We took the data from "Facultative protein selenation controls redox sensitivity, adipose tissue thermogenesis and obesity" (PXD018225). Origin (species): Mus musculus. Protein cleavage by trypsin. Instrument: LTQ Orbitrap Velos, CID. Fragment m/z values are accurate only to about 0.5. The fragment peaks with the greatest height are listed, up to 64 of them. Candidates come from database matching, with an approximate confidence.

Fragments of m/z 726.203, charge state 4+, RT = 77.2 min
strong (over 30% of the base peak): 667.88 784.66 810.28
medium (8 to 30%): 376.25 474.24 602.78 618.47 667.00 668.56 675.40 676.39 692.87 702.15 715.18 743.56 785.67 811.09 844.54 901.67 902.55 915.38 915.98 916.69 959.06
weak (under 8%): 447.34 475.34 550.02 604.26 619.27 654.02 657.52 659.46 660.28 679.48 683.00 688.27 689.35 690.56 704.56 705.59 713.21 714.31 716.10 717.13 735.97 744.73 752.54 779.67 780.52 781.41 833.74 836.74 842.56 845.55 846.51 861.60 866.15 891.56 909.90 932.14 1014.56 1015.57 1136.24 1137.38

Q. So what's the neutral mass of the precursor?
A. The m/z less the proton mass (1.00728), all multiplied by 4, is 2900.783 Da.

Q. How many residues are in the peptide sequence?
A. 17 residues in total.

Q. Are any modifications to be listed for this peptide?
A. Yes. Modification entry: a TMT 6/10/11-plex tag on the N-terminus, a TMT 6/10/11-plex tag on K5, N-ethylmaleimide on C13, a TMT 6/10/11-plex tag on K16 and a TMT 6/10/11-plex tag on K17.

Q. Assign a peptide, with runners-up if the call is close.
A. [TMT6plex]-EDPLK[TMT6plex]GHVPLALC[Nethylmaleimide]VLK[TMT6plex]K[TMT6plex]
Certainty: 0.99

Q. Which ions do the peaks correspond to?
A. 376.25 y1+; 474.24 b2+; 475.34 b2+ M+1; 618.47 b7++; 667.88 b8++; 735.97 y8++; 784.66 y9++; 810.28 y15+++; 902.55 y11++